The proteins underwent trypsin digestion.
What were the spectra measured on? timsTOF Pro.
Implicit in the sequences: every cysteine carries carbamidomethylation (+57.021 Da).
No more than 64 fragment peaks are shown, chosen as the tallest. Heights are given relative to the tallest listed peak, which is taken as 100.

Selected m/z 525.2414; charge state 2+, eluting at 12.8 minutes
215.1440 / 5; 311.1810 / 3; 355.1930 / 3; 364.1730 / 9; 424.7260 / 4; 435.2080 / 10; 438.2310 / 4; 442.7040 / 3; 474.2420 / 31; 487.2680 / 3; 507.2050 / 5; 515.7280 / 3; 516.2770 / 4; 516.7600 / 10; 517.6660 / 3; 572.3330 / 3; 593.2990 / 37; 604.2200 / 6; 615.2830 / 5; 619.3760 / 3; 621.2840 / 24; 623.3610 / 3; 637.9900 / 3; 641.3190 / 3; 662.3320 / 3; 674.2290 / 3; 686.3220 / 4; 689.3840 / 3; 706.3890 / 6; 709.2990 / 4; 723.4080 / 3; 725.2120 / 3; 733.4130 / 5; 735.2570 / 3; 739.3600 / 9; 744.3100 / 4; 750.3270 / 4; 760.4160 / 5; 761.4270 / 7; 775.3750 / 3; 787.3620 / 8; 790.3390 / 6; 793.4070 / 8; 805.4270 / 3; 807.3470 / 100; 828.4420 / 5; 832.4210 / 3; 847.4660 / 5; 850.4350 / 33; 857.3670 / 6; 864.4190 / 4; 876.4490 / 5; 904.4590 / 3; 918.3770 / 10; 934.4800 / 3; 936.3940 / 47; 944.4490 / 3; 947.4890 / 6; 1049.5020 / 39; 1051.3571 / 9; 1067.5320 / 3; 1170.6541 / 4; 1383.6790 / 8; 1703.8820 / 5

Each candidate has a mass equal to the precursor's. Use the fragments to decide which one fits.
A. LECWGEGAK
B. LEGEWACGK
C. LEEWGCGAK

Answer: B (LEGEWACGK).

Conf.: 0.99
Peak assignments:
a2: 215.1440
y3: 364.1730
y4: 435.2080
b5: 615.2830
y5: 621.2840
b6: 686.3220
y6: 750.3270
y7-NH3: 790.3390
y7: 807.3470
y8-H2O: 918.3770
y8: 936.3940